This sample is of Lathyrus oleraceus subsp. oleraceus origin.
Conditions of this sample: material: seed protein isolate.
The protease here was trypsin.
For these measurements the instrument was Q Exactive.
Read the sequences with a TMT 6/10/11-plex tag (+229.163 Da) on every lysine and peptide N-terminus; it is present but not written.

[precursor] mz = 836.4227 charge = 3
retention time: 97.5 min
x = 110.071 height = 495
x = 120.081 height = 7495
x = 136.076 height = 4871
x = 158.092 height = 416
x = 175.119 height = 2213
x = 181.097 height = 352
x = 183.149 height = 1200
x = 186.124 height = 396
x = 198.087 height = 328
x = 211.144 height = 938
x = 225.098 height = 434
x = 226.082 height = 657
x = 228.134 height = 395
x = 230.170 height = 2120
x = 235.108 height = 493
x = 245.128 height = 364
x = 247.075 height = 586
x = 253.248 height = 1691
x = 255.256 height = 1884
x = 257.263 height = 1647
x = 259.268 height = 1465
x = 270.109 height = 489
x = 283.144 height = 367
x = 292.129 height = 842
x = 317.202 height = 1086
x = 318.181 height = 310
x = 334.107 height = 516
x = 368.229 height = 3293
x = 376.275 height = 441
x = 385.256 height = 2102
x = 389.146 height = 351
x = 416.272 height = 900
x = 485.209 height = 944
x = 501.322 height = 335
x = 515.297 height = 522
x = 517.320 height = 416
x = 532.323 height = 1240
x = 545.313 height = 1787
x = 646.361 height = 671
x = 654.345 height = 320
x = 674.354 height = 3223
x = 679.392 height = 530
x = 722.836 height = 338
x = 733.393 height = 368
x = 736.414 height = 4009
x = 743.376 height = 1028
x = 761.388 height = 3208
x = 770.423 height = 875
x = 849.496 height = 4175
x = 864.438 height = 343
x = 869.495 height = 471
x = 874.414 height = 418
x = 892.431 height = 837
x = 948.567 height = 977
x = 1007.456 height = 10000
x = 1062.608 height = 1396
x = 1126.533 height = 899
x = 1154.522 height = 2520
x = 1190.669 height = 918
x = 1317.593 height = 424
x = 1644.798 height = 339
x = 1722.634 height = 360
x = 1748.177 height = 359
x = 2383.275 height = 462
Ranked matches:
  SVEESMDFYQNVLGFFPIR, 0.99
Modified residues: only the fixed ones; Formula: C113[13C]4H172N25[15N]O33S; Calculated mass: 2506.2405 Da; Error: +2.3 ppm; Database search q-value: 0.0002; Taxon: Pisum sativum; Order not shown by the fragments: P17-I18
Peak identities:
175.119,y(1)
385.256,y(3)
532.323,y(4)
679.392,y(5)
736.414,y(6)
849.496,y(7)
948.567,y(8)
1062.608,y(9)
1190.669,y(10)
317.202,b(1)
416.272,b(2)
545.313,b(3)
674.354,b(4)
761.388,b(5)
892.431,b(6)
1007.456,b(7)
1154.522,b(8)
1317.593,b(9)
158.092,y(1)-NH3
368.229,y(3)-NH3
515.297,y(4)-NH3
743.376,b(5)-H2O
874.414,b(6)-H2O
517.320,a(3)
646.361,a(4)
733.393,a(5)
864.438,a(6)
1126.533,a(8)
183.149,internal-PI-CO
211.144,internal-PI
245.128,internal-FP
247.075,internal-MD
292.129,internal-YQ
318.181,internal-LGF
334.107,internal-SMD
120.081,imm F
136.076,imm Y
230.170,intact tag